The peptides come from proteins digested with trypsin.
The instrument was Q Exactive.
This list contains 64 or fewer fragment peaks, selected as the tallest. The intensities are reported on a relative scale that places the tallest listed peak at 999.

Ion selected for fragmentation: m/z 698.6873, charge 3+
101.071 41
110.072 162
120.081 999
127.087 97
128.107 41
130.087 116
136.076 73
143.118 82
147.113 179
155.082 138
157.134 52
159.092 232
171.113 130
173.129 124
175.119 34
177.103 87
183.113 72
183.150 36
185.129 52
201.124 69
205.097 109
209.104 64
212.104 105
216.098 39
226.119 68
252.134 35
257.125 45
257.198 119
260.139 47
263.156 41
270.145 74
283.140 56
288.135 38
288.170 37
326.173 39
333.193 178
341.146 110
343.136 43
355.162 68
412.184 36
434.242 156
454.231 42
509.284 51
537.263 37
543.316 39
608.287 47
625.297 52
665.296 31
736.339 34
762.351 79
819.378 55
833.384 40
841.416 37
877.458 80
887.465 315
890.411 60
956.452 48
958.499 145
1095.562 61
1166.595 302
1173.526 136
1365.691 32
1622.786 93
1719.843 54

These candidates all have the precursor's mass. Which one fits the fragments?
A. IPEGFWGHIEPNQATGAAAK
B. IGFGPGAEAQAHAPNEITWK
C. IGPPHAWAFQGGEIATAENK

B, i.e. IGFGPGAEAQAHAPNEITWK. b and y ions matched: 1 for A, 11 for B and 2 for C.

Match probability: 99%
Marked peaks:
y1	147.113
y2	333.193
y3	434.242
y7	887.465
y8	958.499
y9	1095.562
y10	1166.595
y12	1365.691
y15	1622.786
y16	1719.843
b2	171.113
y1-NH3	130.087
a2	143.118
int. GP-CO	127.087
int. GP	155.082
int. GF-CO	177.103
int. GF	205.097
int. AH	209.104
int. PN	212.104
int. PGA	226.119
int. TW-CO	260.139
int. APN	283.140
int. TW	288.135
int. PNE	341.146
int. PGAE	355.162
int. APNE	412.184
int. PNEI	454.231
Imm-Q	101.071
Imm-H	110.072
Imm-F	120.081
Imm-W	159.092